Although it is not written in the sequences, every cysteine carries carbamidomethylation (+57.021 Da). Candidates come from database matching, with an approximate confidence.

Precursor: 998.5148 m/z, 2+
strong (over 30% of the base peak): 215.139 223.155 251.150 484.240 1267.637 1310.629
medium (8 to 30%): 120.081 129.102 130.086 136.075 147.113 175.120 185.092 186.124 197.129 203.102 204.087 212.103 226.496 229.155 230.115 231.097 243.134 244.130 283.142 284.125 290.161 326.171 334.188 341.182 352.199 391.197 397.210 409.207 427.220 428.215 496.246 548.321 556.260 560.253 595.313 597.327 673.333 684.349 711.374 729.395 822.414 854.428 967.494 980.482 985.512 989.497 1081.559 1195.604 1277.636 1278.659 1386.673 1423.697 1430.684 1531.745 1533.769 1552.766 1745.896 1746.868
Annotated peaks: {"147.113": "y1", "409.207": "y3", "496.246": "y4", "595.313": "y5", "985.512": "y8", "1267.637": "y11", "1430.684": "y12", "1531.745": "y13", "1745.896": "y15", "251.150": "b2", "352.199": "b3", "729.395": "b6", "129.102": "y1-H2O", "130.086": "y1-NH3", "244.130": "y2-H2O", "391.197": "y3-H2O", "967.494": "y8-H2O", "484.240": "y8-H2O 2+", "334.188": "b3-H2O", "548.321": "b5-H2O", "711.374": "b6-H2O", "223.155": "a2", "989.497": "prec-H2O 2+", "197.129": "LT-H2O internal", "212.103": "PN internal", "215.139": "LT internal", "283.142": "PNA internal", "673.333": "PNAYNI internal", "120.081": "F immonium", "136.075": "Y immonium"}
Rank 1: HLTITYPNAYNIVSFDK
P(correct): 0.99
Mods: none
Chemical formula: C93H138N22O27
Error: +2.4 ppm
Backbone bonds with an ion: 10 of 16
Measured neutral mass: 1995.015 Da
Order not fixed by the main ion series: H1-L2, P7-A9, Y10-I12, F15-D16

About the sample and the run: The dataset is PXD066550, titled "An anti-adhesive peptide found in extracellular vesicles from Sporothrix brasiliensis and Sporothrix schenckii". The sample was prepared from Sporothrix sp. EVs lyophilized, bead-lysed in 8 M urea, reduced (DTT), alkylated (iodoacetamide), trypsin-digested, stage-tip desalted; nanoLC C18 90-min gradient on Orbitrap Exploris 480, DDA with HCD. Protease for the digest: trypsin. The fragmentation method was HCD, and the measurements were made on Orbitrap Exploris 480.